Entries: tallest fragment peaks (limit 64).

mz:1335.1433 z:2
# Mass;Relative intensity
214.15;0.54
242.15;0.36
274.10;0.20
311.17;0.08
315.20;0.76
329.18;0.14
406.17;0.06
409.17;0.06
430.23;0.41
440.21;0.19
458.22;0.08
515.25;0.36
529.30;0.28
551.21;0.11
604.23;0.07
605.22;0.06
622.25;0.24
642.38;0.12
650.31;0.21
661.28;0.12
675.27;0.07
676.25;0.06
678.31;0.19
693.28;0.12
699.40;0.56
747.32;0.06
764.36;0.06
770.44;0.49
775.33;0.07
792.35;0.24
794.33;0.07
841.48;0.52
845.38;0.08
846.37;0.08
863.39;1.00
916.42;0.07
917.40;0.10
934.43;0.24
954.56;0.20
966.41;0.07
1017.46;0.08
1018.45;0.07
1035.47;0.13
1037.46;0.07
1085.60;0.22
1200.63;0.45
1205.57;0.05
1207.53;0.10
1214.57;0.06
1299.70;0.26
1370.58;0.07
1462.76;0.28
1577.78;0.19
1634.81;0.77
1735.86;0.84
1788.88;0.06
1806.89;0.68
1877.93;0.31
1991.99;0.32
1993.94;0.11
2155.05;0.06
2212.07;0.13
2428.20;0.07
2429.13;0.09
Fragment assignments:
y(3) +PAK: 315.20
y(4) +D: 430.23
y(5) +V: 529.30
y(6) +I: 642.38
y(7) +G: 699.40
y(8) +A: 770.44
y(9) +A: 841.48
y(10) +L: 954.56
y(11) +M: 1085.60
y(12) +D: 1200.63
y(13) +V: 1299.70
y(14) +Y: 1462.76
y(15) +D: 1577.78
y(16) +G: 1634.81
y(17) +T: 1735.86
y(18) +A: 1806.89
y(19) +A: 1877.93
y(20) +N: 1991.99
y(21) +Y: 2155.05
y(22) +G: 2212.07
y(24)++ +SE: 1214.57
b(2) +(+57.02)-AI: 242.15
b(3) +S: 329.18
b(4) +E: 458.22
b(5) +G: 515.25
b(6) +Y: 678.31
b(7) +N: 792.35
b(8) +A: 863.39
b(9) +A: 934.43
b(10) +T: 1035.47
b(12) +GD: 1207.53
b(13) +Y: 1370.58
y(18)-H2O: 1788.88
y(24)-H2O++: 1205.57
b(3)-H2O: 311.17
b(4)-H2O: 440.21
b(7)-NH3: 775.33
b(8)-H2O: 845.38
b(8)-NH3: 846.37
b(9)-H2O: 916.42
b(9)-NH3: 917.40
b(10)-H2O: 1017.46
b(10)-NH3: 1018.45
a(2): 214.15
a(6): 650.31
a(7): 764.36
SEG internal: 274.10
GYNA internal: 406.17
Suggested sequence: (+57.02)-AISEGYNAATGDYVDMLAAGIVDPAK 30%

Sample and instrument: Recorded for this sample: organism: Synechococcus; treatment: cyanophage infection. Proteolysis was carried out with trypsin. Peptides were fragmented with HCD and the spectra were recorded on Q Exactive.